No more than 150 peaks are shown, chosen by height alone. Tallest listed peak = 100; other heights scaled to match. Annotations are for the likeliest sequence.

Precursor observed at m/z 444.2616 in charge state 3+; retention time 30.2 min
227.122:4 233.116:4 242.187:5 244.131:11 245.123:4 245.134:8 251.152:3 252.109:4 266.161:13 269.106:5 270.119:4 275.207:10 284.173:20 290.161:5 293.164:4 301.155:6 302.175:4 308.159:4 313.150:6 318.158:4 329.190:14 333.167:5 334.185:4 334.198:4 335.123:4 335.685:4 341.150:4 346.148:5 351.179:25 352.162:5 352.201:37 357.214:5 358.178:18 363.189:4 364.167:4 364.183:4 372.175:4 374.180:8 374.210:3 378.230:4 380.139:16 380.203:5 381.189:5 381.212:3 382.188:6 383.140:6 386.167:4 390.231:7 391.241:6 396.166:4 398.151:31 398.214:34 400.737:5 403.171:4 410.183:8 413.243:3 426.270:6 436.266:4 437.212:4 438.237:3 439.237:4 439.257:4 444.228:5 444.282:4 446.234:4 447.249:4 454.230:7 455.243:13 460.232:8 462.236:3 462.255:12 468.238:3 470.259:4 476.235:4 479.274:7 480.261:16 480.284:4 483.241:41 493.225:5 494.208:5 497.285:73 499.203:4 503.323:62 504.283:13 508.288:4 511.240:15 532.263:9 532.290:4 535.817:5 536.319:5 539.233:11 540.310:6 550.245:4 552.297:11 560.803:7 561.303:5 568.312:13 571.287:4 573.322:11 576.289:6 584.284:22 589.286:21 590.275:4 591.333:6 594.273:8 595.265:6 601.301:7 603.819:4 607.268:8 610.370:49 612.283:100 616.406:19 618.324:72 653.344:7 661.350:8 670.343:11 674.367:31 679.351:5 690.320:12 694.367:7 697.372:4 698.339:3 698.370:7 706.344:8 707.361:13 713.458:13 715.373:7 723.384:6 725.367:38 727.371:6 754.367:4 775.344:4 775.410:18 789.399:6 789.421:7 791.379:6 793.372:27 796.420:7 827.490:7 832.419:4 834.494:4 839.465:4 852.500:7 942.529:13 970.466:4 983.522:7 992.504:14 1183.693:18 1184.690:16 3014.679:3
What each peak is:
- 275.207: y2 +KK
- 390.231: y3 +D
- 503.323: y4 +L
- 616.406: y5 +L
- 713.458: y6 +P
- 827.490: y7 +N
- 942.529: y8 +D
- 535.817: y9^2 +K
- 1183.693: y10 +L
- 504.283: b4
- 618.324: b5 +N
- 715.373: b6 +P
- 244.131: b4-17^2
- 601.301: b5-17
- 301.155: b5-17^2
- 697.372: b6-18
- 698.339: b6-17
- 536.319: y9^2 M+1
- 1184.690: y10 M+1
Peptide call: FLKDNPLLDKK, 0.99
Mods: none | Formula: C62H103N15O17 | Mass error: -2.0 ppm | Bond coverage: 9 of 10 | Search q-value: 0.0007 | Observed mass: 1329.763 Da

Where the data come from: Taxon: Adineta vaga. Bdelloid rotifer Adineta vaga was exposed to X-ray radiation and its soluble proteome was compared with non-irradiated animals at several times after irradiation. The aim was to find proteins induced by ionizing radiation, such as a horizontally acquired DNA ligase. Sample conditions: material: whole animal soluble protein extract. Cleaved with trypsin. The measurements were made on timsTOF Pro.